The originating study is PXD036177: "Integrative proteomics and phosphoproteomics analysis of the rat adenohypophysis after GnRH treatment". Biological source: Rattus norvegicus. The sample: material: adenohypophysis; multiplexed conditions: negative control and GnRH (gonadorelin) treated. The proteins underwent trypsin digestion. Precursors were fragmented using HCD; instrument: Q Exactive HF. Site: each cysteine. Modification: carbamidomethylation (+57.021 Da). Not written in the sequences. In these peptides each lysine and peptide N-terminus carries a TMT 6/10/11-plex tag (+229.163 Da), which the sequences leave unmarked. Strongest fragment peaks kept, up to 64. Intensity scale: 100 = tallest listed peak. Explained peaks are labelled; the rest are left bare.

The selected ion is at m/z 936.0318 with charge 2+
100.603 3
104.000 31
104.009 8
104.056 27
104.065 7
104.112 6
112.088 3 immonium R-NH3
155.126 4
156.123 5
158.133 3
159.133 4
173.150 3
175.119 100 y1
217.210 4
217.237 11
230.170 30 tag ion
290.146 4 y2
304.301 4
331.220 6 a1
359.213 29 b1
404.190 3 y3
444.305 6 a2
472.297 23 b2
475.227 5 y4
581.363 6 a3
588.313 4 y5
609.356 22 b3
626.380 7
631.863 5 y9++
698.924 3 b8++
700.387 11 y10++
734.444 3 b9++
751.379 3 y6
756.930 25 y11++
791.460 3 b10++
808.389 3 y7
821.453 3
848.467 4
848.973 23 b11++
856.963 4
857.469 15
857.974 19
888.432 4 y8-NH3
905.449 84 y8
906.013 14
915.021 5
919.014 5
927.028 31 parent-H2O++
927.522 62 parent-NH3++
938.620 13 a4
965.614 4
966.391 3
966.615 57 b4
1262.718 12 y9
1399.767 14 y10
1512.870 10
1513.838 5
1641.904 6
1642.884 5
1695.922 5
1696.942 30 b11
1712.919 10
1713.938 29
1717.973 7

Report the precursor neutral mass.
Taking the proton mass 1.00728 off the m/z and then multiplying by 2 gives 1870.049 Da.

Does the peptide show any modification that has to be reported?
The answer is no.

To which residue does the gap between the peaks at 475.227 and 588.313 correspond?
The gap comes to 113.086. The residue that fits is leucine or isoleucine (L/I), residue mass 113.084.

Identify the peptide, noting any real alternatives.
EIHKPGYLANDR
Chance of being right: 99%

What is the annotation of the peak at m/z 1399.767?
Peak m/z 1399.767 -> y10: the last 10 residues (HKPGYLANDR), charge 1+.

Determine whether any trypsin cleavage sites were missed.
The peptide contains none.

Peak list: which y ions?
y1, y2, y3, y4, y5, y6, y7, y8, y9, y10 and y11.